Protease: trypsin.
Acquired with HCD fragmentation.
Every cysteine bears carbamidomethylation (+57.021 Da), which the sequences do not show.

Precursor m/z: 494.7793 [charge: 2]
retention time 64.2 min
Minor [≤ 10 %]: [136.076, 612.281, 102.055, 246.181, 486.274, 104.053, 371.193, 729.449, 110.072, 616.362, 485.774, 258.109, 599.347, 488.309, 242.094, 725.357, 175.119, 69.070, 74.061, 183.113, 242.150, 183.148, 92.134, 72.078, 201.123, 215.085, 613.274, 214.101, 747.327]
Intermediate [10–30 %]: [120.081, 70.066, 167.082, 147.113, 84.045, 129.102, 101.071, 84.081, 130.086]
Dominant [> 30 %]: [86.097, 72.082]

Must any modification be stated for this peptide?
No, there is none to report.

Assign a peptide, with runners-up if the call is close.
- QMLQEIVK 99%

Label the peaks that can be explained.
86.097 = L/I immonium, 72.082 = V immonium, 147.113 = y1, 84.045 = E-18 immonium, 129.102 = y1-18, 101.071 = a1, 84.081 = K-17 immonium, 130.086 = y1-17, 612.281 = b5-18, 102.055 = E immonium, 246.181 = y2, 104.053 = M immonium, 371.193 = int LQE, 729.449 = y6, 616.362 = y5, 485.774 = precursor-18^2, 258.109 = int QE, 488.309 = y4, 242.094 = b2-18, 242.150 = int LQ

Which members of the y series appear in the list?
y1, y2, y4, y5 and y6.

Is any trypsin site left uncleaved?
None were missed.

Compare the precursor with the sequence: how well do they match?
Compared with the calculated m/z (494.7784), the error amounts to +1.8 ppm.

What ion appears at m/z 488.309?
The m/z 488.309 peak is y4, meaning the last 4 residues (EIVK), charge 1+.